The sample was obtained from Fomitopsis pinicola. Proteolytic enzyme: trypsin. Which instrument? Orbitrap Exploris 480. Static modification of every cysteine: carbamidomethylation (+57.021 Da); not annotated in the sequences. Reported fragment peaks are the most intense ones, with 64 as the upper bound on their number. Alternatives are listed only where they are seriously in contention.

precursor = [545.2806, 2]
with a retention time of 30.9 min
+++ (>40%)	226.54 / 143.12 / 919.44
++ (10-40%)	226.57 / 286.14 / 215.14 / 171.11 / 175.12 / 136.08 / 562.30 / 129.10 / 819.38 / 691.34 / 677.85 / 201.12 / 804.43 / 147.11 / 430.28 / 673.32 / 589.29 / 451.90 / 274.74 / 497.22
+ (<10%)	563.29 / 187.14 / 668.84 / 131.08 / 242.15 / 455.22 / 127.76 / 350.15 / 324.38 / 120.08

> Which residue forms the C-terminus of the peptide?
The residue is arginine (R).

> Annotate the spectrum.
[(175.12, "y(1)"), (562.30, "y(6)"), (691.34, "y(7)"), (804.43, "y(8)"), (919.44, "y(9)"), (171.11, "b(2)"), (286.14, "b(3)"), (143.12, "a(2)")]

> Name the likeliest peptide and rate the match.
AVDLESAASAR
Reliability: 0.99
Alternatives: none

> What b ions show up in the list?
b2 and b3.

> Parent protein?
CoA-transferase family III (FOMPIDRAFT_1160610, S8EFU4, Fomitopsis schrenkii), residues 151 to 161.

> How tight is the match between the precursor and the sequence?
Theoretical m/z = 545.2804, thus error = +0.4 ppm.